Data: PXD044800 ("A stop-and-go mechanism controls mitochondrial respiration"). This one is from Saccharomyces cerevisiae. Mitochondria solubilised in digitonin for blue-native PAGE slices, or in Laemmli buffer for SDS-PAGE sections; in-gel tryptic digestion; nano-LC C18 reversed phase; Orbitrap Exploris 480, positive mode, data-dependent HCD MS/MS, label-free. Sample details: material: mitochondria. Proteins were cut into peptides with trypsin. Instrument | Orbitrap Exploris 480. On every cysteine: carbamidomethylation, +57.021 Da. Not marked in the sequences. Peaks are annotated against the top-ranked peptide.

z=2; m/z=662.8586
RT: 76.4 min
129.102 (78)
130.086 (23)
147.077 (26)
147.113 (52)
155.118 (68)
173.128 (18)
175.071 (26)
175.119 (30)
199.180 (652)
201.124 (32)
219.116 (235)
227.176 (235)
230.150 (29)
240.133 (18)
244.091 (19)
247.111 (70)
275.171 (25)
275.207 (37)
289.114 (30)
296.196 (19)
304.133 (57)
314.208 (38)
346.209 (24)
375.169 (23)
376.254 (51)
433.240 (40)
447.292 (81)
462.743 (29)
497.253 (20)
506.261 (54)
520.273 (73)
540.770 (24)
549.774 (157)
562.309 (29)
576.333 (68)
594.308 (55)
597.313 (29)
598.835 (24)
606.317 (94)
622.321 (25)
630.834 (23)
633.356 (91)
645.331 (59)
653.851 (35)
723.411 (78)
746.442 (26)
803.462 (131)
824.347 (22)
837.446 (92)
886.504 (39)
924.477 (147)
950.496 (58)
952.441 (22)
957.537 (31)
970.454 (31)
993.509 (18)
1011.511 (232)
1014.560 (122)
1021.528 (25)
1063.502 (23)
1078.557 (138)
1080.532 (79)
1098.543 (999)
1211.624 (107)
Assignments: 1098.543: y10, 199.180: a2, 227.176: b2, 1011.511: y9, 549.774: y10++, 924.477: y8, 1211.624: y11, 606.317: y11++, 837.446: y7, 447.292: y4, 1080.532: y10-H2O, 129.102: y1-H2O, 576.333: y5, 506.261: y9++, 147.113: y1, 376.254: y3, 314.208: b3, 275.207: y2, 653.851: precursor-H2O++, 201.124: internal LS, 289.114: internal SSN, 462.743: y8++, 597.313: y11-H2O++, 230.150: internal TK, 147.077: internal SS-CO, 175.071: internal SS, 540.770: y10-H2O++, 130.086: y1-NH3, 497.253: y9-H2O++, 296.196: b3-H2O, 173.128: internal LS-CO
ID: LLSSSNFEATKK [very strong, 99%]
Theoretical neutral mass: 1323.7034 Da
Error: -0.6 ppm
Bond coverage: 10 of 11
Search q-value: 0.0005
Source protein: Cytochrome b-c1 complex subunit 1, mitochondrial (COR1, P07256)
Location: 131-142
Species: Saccharomyces cerevisiae
Measured neutral mass: 1323.703 Da